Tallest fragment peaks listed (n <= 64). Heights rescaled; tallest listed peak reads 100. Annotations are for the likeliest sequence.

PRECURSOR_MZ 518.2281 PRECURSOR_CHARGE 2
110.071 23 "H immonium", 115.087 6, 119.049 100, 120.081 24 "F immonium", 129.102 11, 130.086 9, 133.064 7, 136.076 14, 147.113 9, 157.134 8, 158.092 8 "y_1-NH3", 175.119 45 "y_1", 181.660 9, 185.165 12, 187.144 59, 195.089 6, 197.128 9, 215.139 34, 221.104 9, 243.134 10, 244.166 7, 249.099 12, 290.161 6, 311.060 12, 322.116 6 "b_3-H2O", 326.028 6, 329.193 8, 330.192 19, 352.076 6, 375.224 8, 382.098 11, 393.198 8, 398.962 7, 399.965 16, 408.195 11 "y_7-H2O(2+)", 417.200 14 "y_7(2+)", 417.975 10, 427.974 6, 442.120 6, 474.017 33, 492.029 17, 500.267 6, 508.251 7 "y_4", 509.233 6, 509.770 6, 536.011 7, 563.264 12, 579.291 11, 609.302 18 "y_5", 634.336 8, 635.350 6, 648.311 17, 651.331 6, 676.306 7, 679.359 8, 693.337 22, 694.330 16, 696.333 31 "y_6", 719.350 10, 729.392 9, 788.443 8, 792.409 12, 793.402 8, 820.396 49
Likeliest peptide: SDHSTFADR
ID confidence: 99%
Competing matches: nothing close
Share of listed intensity explained: 20%
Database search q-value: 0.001
Source protein: Probable glycine dehydrogenase (decarboxylating) (gcvP, P9WN53)
Position in protein: 2-10
Observed mass: 1034.442 Da
Order not fixed by the main ion series: S1-D2, F6-D8

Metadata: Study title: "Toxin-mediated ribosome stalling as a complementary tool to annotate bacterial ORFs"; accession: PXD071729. Taxonomy: Mycobacterium tuberculosis H37Rv. The protease used was trypsin. Data acquired on Orbitrap Eclipse.